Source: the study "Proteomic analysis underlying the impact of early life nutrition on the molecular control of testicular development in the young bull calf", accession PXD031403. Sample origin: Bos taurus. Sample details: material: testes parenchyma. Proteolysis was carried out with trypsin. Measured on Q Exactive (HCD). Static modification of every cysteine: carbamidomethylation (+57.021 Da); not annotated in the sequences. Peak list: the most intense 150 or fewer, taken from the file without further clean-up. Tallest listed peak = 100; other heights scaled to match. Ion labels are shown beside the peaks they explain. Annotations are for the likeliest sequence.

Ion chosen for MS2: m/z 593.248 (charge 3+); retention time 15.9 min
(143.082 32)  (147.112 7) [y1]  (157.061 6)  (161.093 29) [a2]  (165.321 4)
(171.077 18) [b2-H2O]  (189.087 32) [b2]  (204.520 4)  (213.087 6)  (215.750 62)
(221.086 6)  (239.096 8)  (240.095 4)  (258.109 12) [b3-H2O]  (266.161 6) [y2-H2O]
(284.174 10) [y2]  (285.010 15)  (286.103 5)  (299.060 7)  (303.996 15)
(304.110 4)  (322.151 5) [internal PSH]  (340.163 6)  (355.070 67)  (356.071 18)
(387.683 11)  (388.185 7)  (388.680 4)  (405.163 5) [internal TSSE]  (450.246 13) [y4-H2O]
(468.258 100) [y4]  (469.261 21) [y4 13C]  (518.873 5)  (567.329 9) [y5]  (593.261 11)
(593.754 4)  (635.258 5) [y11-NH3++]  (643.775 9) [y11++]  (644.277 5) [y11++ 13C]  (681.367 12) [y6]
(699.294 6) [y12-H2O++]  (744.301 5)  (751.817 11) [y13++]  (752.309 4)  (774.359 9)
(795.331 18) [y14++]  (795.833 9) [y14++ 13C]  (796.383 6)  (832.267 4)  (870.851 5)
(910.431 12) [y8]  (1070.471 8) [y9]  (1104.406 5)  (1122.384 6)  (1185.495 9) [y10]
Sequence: STSSETDCNDNVPSHK, confident
Molecular formula: C68H108N22O32S
Calculated monoisotopic mass: 1776.7221 Da
Bonds covered: 11 of 15
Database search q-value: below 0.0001
Source protein: GRB2-associated-binding protein 1 (GAB1, A6QLU3)
Protein positions: 206-221
Precursor neutral mass: 1776.722 Da
Order taken from the database: S1-T2, S4-E5, N9-D10, P13-S14